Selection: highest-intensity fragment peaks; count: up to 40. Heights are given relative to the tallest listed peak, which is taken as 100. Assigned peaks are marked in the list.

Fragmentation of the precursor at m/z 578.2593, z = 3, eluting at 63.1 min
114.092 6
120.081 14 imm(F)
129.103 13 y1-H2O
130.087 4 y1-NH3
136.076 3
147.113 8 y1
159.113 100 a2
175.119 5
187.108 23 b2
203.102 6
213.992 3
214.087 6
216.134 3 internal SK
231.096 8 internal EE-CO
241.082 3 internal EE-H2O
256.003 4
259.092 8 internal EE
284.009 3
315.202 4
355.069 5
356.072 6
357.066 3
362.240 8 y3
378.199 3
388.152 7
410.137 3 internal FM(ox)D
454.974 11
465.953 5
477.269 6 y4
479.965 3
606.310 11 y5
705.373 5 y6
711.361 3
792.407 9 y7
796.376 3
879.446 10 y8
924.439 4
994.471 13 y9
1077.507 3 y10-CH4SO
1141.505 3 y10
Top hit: SVEEFM(ox)DSSVEDSKK, probability 99%
Modified residues: oxidation on M6 | Error: +3.0 ppm | Explained intensity: 74% | Source protein: Intron Large complex component GCFC2 (GCFC2, P16383) | Protein positions: 527-541 | Taxon: Homo sapiens | Residues the ladder does not order: S1-V2, E3-F5, S13-K14

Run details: Source species: Homo sapiens. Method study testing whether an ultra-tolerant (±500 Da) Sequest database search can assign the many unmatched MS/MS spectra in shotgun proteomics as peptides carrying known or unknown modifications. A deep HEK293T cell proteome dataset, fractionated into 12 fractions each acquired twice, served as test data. Conditions of this sample: strain: HEK293T; material: cells; method: Q Exactive, data-dependent MS/MS. The protease here was trypsin. Fragmentation = HCD.